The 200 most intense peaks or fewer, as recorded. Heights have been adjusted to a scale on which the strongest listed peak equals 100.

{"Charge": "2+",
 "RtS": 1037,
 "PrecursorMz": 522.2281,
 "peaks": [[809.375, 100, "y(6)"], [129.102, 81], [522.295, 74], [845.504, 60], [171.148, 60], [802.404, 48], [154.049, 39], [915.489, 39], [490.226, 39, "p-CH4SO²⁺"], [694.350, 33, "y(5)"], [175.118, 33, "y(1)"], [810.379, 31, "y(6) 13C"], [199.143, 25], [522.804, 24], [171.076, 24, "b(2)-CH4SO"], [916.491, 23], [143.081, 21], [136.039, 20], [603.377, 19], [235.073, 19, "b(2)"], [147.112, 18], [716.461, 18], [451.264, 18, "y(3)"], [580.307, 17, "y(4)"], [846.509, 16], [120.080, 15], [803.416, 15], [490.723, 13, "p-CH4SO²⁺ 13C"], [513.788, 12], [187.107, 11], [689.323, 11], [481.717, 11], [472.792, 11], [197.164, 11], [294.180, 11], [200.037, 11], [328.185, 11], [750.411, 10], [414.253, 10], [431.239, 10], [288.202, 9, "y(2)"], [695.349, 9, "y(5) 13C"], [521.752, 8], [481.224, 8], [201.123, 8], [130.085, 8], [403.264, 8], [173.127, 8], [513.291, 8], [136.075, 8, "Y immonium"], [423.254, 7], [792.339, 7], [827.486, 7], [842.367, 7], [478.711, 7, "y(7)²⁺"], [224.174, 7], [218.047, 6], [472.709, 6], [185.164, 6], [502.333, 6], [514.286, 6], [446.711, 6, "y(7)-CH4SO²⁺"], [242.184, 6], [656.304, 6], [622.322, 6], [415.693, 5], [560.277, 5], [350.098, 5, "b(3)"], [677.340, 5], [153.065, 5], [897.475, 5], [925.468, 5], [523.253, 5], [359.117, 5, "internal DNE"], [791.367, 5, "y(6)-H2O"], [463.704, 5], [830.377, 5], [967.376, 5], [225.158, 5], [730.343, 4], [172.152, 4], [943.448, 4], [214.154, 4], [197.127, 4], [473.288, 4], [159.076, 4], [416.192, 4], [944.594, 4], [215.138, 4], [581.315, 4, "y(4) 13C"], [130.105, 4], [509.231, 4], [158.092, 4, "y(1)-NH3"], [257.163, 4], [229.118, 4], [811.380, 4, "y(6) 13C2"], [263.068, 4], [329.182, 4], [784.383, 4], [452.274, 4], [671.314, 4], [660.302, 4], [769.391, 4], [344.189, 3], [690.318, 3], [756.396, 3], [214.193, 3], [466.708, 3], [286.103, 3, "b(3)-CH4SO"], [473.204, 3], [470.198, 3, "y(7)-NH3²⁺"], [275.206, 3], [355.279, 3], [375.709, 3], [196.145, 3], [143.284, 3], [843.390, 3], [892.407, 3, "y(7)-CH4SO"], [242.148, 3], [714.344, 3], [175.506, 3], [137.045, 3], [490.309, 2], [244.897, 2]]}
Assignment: SM(+15.99)DNEYLR [99%]
Mods: oxidation on M2
Elemental formula: C42H66N12O17S
Calculated monoisotopic mass: 1042.4390 Da
Order taken from the database: none

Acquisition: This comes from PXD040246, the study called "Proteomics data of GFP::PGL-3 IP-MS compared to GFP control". The origin of the sample is Caenorhabditis elegans. Conditions of this sample: material: embryos; treatment: heat stress (26 °C); extract: GFP-Trap immunoprecipitation. The sample was digested using trypsin. Fragmentation: HCD; instrument: Orbitrap Exploris 480.